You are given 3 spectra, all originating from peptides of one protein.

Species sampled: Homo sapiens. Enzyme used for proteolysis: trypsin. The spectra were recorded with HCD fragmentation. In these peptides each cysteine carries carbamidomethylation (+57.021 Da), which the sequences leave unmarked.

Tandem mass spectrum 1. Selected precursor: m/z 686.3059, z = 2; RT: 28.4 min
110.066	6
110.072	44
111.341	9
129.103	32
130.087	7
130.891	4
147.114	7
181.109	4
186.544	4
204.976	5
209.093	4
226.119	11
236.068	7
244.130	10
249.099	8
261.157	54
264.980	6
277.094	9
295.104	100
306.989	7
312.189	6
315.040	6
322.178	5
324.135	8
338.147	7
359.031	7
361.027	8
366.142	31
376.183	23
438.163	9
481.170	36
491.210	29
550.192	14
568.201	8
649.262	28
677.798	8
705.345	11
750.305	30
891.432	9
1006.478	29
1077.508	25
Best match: (ac)-DHADSVTIDDNK [99%]
Assigned peaks: y1 = 147.114, y2 = 261.157, y3 = 376.183, y4 = 491.210, y6 = 705.345, y9 = 1006.478, y10 = 1077.508, b2 = 295.104, b3 = 366.142, b4 = 481.170, b5 = 568.201, y1-H2O = 129.103, y1-NH3 = 130.087, y2-NH3 = 244.130, b2-H2O = 277.094, b5-H2O = 550.192, b6-H2O = 649.262, b7-H2O = 750.305, a3 = 338.147, precursor-NH3++ = 677.798, Imm-H = 110.072

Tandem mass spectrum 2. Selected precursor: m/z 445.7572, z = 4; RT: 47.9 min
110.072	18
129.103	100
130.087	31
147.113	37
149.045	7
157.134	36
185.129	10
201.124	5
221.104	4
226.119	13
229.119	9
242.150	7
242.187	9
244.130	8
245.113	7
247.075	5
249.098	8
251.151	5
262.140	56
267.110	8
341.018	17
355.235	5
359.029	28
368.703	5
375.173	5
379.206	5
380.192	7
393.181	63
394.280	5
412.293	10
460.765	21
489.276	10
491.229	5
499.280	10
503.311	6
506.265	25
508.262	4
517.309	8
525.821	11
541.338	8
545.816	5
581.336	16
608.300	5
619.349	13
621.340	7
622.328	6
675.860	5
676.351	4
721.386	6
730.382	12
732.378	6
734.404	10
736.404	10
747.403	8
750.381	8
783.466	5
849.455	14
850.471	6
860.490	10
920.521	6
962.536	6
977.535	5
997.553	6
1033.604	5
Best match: ALKVEIEHLQLLMDK [99%]
Assigned peaks: y1 = 147.113, y2 = 262.140, y3 = 393.181, y4 = 506.265, y5 = 619.349, y6 = 747.403, y7 = 860.490, y8 = 997.553, y8++ = 499.280, y12++ = 734.404, b2 = 185.129, b4 = 412.293, b5 = 541.338, b7 = 783.466, b8 = 920.521, b8++ = 460.765, b9 = 1033.604, b9++ = 517.309, b10++ = 581.336, y1-H2O = 129.103, y1-NH3 = 130.087, y2-H2O = 244.130, y2-NH3 = 245.113, y3-H2O = 375.173, y6-NH3 = 730.382, y11-H2O++ = 675.860, y11-NH3++ = 676.351, b4-H2O = 394.280, a2 = 157.134, internal VE-CO = 201.124, internal VE = 229.119, internal LQ = 242.150, internal LK = 242.187, internal MD = 247.075, internal EH-H2O = 249.098, internal HL = 251.151, internal EH = 267.110, internal LQL = 355.235, internal HLQ = 379.206, internal IEH = 380.192, Imm-H = 110.072

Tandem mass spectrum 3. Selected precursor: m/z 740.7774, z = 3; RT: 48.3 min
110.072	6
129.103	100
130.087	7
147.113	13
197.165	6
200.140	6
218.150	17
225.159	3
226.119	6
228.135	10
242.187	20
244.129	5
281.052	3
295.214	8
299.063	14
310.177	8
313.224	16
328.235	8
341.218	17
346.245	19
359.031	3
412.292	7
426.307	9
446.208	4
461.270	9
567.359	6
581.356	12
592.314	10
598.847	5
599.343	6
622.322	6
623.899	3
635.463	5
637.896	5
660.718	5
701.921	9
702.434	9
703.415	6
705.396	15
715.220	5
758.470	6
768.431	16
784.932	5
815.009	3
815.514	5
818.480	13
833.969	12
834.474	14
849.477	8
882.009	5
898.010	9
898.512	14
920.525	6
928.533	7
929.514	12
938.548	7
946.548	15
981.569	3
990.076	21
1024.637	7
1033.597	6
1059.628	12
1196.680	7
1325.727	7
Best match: LKALKVEIEHLQLLMDKAK [99%]
Assigned peaks: y1 = 147.113, y2 = 218.150, y3 = 346.245, y4 = 461.270, y5 = 592.314, y6 = 705.396, y7 = 818.480, y8 = 946.548, y9 = 1059.628, y10 = 1196.680, y10++ = 598.847, y11 = 1325.727, y14++ = 833.969, y15++ = 898.010, y17++ = 990.076, b2 = 242.187, b3 = 313.224, b4 = 426.307, b9 = 1024.637, b10++ = 581.356, b11++ = 637.896, b12++ = 701.921, b13++ = 758.470, b14++ = 815.009, y1-H2O = 129.103, y1-NH3 = 130.087, y2-H2O = 200.140, y3-H2O = 328.235, y8-H2O = 928.533, y8-NH3 = 929.514, y17-NH3++ = 981.569, b2-NH3 = 225.159, b3-H2O = 295.214, b6-H2O = 635.463, internal DK = 244.129, internal ALKV = 412.292, internal MDKA = 446.208, Imm-H = 110.072, b14++ isotope = 815.514, y14++ isotope = 834.474, y15++ isotope = 898.512

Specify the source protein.
Kinesin-like protein KIF6 (KIF6, Q6ZMV9).

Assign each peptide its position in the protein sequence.
DHADSVTIDDNK (568-579), LKALKVEIEHLQLLMDKAK (657-675), ALKVEIEHLQLLMDK (659-673).

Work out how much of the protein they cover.
Sequence coverage: 31/814 residues, 4%.